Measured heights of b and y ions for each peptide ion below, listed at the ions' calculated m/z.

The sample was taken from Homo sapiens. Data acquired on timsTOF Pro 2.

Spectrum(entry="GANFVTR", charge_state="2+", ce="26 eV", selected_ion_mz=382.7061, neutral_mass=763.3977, mz=np.array([243.11, 276.17, 375.24, 390.18, 522.30, 636.35, 707.38]), abundance=np.array([235, 382, 512, 260, 641, 999, 162]), ion=["b_3", "y_2", "y_3", "b_4", "y_4", "y_5", "y_6"])

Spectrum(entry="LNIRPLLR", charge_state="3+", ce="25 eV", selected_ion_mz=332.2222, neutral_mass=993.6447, mz=np.array([228.13, 249.67, 288.20, 327.72, 384.27, 401.29, 441.29, 497.32, 498.34, 594.37, 707.46]), abundance=np.array([231, 171, 81, 173, 183, 98, 113, 114, 999, 64, 92]), ion=["b_2", "y_4 2+", "y_2", "y_5 2+", "y_6 2+", "y_3", "y_7 2+", "b_4", "y_4", "b_5", "b_6"])

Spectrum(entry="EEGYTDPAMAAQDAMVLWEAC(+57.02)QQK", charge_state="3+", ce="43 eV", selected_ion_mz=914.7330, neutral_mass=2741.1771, mz=np.array([403.23, 475.21, 479.18, 531.76, 563.26, 580.22, 581.29, 634.30, 695.25, 763.34, 792.30, 863.34, 949.42, 994.38, 1024.47, 1062.50, 1065.42, 1081.99, 1136.46, 1161.57, 1264.52, 1292.61, 1581.62, 1677.77]), abundance=np.array([344, 678, 133, 110, 999, 225, 325, 316, 275, 710, 247, 385, 820, 192, 463, 614, 165, 660, 160, 298, 41, 202, 92, 41]), ion=["y_3", "y_7 2+", "b_4", "y_8 2+", "y_4", "b_5", "y_9 2+", "y_5", "b_6", "y_6", "b_7", "b_8", "y_7", "b_9", "y_18 2+", "y_8", "b_10", "y_19 2+", "b_11", "y_9", "b_12", "y_10", "b_15", "y_14"])

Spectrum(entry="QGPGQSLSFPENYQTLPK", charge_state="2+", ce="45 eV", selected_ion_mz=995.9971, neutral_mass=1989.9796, mz=np.array([244.17, 340.16, 668.34, 749.42, 755.37, 863.46, 902.44, 1089.56, 1236.63, 1323.66, 1405.64]), abundance=np.array([462, 863, 394, 340, 999, 659, 689, 659, 197, 174, 575]), ion=["y_2", "b_4", "b_7", "y_6", "b_8", "y_7", "b_9", "y_9", "y_10", "y_11", "b_13"])

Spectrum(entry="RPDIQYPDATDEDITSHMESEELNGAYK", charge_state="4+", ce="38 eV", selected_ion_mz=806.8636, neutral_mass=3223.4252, mz=np.array([254.16, 305.67, 310.18, 369.19, 381.21, 387.20, 397.71, 435.73, 438.23, 462.23, 482.27, 493.24, 528.76, 552.28, 570.26, 579.28, 610.33, 635.78, 665.36, 701.32, 704.31, 747.83, 758.83, 773.39, 794.40, 798.35, 865.90, 909.41, 912.41, 923.45, 976.93, 977.94, 985.47, 1010.48, 1034.44, 1043.46, 1056.51, 1084.97, 1120.49, 1139.52, 1157.56, 1178.00, 1226.53, 1270.56, 1272.59, 1280.54, 1407.62, 1494.65]), abundance=np.array([227, 114, 367, 256, 260, 305, 253, 292, 165, 282, 337, 298, 263, 169, 318, 367, 555, 260, 289, 328, 250, 211, 169, 999, 243, 324, 120, 256, 182, 130, 331, 311, 279, 114, 169, 272, 460, 263, 318, 178, 240, 344, 496, 58, 159, 101, 146, 178]), ion=["b_2", "b_5 2+", "y_2", "b_3", "y_3", "b_6 2+", "y_7 2+", "b_7 2+", "y_4", "y_8 2+", "b_4", "b_8 2+", "b_9 2+", "y_5", "y_10 2+", "b_10 2+", "b_5", "y_11 2+", "y_6", "b_12 2+", "y_12 2+", "y_13 2+", "b_13 2+", "b_6", "y_7", "y_14 2+", "b_15 2+", "b_16 2+", "y_16 2+", "y_8", "y_17 2+", "b_17 2+", "b_8", "y_9", "y_18 2+", "b_18 2+", "b_9", "y_19 2+", "y_20 2+", "y_10", "b_10", "y_21 2+", "y_22 2+", "y_11", "b_11", "b_22 2+", "y_12", "y_13"])

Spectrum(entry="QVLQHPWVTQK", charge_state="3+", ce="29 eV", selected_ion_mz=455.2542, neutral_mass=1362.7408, mz=np.array([376.22, 379.71, 448.24, 475.29, 568.81, 618.35, 661.37, 758.42, 895.48]), abundance=np.array([555, 694, 322, 328, 539, 738, 416, 999, 472]), ion=["y_3", "y_6 2+", "y_7 2+", "y_4", "y_9 2+", "y_10 2+", "y_5", "y_6", "y_7"])

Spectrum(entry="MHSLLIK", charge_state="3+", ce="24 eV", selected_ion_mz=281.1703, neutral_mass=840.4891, mz=np.array([260.20, 269.11, 356.14, 373.28, 469.22, 573.40]), abundance=np.array([485, 999, 870, 435, 554, 302]), ion=["y_2", "b_2", "b_3", "y_3", "b_4", "y_5"])

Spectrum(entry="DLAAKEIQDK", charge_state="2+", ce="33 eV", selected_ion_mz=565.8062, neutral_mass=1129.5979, mz=np.array([300.16, 371.19, 499.29, 632.33, 760.42, 831.46, 902.49]), abundance=np.array([496, 465, 689, 619, 999, 604, 705]), ion=["b_3", "b_4", "b_5", "y_5", "y_6", "y_7", "y_8"])

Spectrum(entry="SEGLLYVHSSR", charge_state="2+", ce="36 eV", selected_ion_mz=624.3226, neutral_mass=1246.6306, mz=np.array([217.08, 262.15, 274.10, 349.18, 387.19, 486.24, 585.31, 663.33, 748.37, 861.46, 974.54, 986.49, 1031.56]), abundance=np.array([999, 531, 436, 531, 803, 544, 461, 417, 790, 803, 398, 771, 367]), ion=["b_2", "y_2", "b_3", "y_3", "b_4", "y_4", "y_5", "b_6", "y_6", "y_7", "y_8", "b_9", "y_9"])

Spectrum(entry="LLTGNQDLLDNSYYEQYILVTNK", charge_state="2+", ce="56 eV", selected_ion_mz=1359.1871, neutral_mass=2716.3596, mz=np.array([227.18, 362.20, 461.27, 574.36, 627.35, 687.44, 742.37, 850.50, 855.46, 968.54, 978.56, 1107.60, 1270.67, 1520.76]), abundance=np.array([999, 500, 669, 753, 676, 515, 254, 438, 415, 569, 77, 476, 154, 69]), ion=["b_2", "y_3", "y_4", "y_5", "b_6", "y_6", "b_7", "y_7", "b_8", "b_9", "y_8", "y_9", "y_10", "y_12"])

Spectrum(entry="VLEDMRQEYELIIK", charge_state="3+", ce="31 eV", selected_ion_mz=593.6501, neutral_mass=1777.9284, mz=np.array([260.20, 342.20, 373.28, 457.23, 486.36, 501.24, 615.41, 661.86, 703.83, 719.37, 778.47, 783.90, 840.44]), abundance=np.array([64, 148, 148, 38, 131, 71, 102, 324, 95, 332, 98, 999, 405]), ion=["y_2", "b_3", "y_3", "b_4", "y_4", "b_8 2+", "y_5", "y_10 2+", "b_11 2+", "y_11 2+", "y_6", "y_12 2+", "y_13 2+"])

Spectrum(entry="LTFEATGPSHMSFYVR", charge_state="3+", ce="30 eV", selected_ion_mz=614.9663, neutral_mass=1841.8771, mz=np.array([215.14, 362.21, 437.25, 470.23, 491.25, 562.27, 562.29, 584.32, 590.78, 630.29, 641.31, 671.35, 676.82, 703.82, 720.36, 741.35, 802.39, 814.88, 817.41, 834.89, 865.40, 939.45, 1026.48, 1123.54, 1180.56, 1281.60, 1352.64]), abundance=np.array([230, 158, 147, 222, 162, 282, 102, 158, 373, 174, 199, 137, 576, 230, 95, 408, 245, 999, 44, 164, 303, 189, 89, 91, 160, 141, 44]), ion=["b_2", "b_3", "y_3", "y_7 2+", "b_4", "y_9 2+", "b_5", "y_4", "y_10 2+", "b_12 2+", "y_11 2+", "y_5", "y_12 2+", "b_13 2+", "b_7", "y_13 2+", "y_6", "y_14 2+", "b_8", "b_15 2+", "y_15 2+", "y_7", "y_8", "y_9", "y_10", "y_11", "y_12"])

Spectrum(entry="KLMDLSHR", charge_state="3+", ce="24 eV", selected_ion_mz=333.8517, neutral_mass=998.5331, mz=np.array([312.18, 373.23, 399.21, 488.25, 512.29, 601.34, 627.32, 758.36]), abundance=np.array([371, 942, 999, 549, 435, 571, 828, 706]), ion=["y_2", "b_3", "y_3", "b_4", "y_4", "b_5", "y_5", "y_6"])

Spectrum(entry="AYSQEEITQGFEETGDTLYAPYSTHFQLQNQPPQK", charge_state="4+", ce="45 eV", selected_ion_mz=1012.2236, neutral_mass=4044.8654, mz=np.array([235.11, 450.20, 469.28, 579.24, 597.34, 682.86, 708.28, 711.38, 776.90, 821.37, 839.44, 858.43, 906.96, 922.42, 942.47, 952.52, 1024.01, 1050.47, 1080.55, 1080.58, 1107.50, 1131.07, 1188.58, 1217.10, 1227.65, 1254.56, 1267.62, 1332.14, 1364.71, 1396.66, 1483.65, 1498.71]), abundance=np.array([434, 166, 372, 307, 196, 343, 173, 278, 317, 310, 369, 121, 421, 307, 490, 222, 999, 88, 327, 29, 251, 75, 278, 506, 202, 202, 300, 268, 88, 170, 202, 274]), ion=["b_2", "b_4", "y_4", "b_5", "y_5", "y_11 2+", "b_6", "y_6", "y_13 2+", "b_7", "y_7", "y_14 2+", "y_15 2+", "b_8", "y_16 2+", "y_8", "y_17 2+", "b_9", "y_18 2+", "y_9", "b_10", "y_19 2+", "y_20 2+", "y_21 2+", "y_10", "b_11", "y_22 2+", "y_23 2+", "y_11", "y_24 2+", "b_26 2+", "y_26 2+"])